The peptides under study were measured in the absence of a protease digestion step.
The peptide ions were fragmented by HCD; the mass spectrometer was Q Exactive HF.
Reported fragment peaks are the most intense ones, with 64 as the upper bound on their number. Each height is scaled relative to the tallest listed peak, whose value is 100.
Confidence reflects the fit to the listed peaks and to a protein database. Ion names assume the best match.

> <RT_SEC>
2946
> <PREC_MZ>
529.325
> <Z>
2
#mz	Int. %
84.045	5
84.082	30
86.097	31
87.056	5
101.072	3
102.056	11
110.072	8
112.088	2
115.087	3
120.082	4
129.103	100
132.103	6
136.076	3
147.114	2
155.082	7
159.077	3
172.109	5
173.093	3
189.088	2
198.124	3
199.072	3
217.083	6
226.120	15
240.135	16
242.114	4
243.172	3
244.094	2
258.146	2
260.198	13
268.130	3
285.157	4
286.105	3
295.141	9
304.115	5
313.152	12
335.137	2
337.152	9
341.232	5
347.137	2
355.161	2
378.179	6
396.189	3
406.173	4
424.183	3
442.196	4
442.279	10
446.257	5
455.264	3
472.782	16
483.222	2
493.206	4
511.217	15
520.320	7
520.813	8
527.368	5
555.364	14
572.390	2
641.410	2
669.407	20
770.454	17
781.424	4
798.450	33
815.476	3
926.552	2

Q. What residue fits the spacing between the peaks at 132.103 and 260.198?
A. Subtraction gives 128.095, which matches the residue mass of lysine (K) (128.095).

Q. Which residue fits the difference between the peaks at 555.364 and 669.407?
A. They sit 114.043 apart, and that matches asparagine (N) (residue mass 114.043).

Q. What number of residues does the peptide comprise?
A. Number of residues: 9.

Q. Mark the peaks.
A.
y1	132.10
y2	260.20
b3	341.23
b4	442.28
b5	555.36
b6	669.41
b7	798.45
b8	926.55
y2-17	243.17
b7-17	781.42
b8-17^2+	455.26
a5	527.37
a6	641.41
a7	770.45
p-18^2+	520.32
p-17^2+	520.81
E-18 immonium	84.05
K-17 immonium	84.08
L/I immonium	86.10
N immonium	87.06
E immonium	102.06
R-17 immonium	112.09

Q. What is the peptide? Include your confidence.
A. RLATLNEKL
Certainty: firm
Lower-ranked matches: nothing close

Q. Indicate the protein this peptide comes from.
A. Protein BRICK1 (BRK1, Q8WUW1), residues 46 to 54.